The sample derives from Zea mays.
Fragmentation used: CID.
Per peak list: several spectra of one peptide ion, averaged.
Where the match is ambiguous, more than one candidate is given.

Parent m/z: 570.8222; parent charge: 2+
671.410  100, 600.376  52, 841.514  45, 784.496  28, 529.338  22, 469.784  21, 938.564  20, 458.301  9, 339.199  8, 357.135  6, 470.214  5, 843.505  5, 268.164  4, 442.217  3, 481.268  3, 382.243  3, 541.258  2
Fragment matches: {"int(PGI)": 268.164, "int(PGIA)": 339.199, "b4": 357.135, "a5": 442.217, "y4": 458.301, "y10^2": 469.784, "b5": 470.214, "int(PGIAAA)": 481.268, "y5": 529.338, "b6": 541.258, "y6": 600.376, "y7": 671.410, "y8": 784.496, "y9": 841.514, "y10": 938.564}
Matches:
* SDPGIAAAVIAR (99%)
Modifications: none
Formula: C49H85N15O16
Explained intensity: 98%
Cleavages seen: 7 of 11
Residues whose order the peaks leave open: S1-D2, V9-R12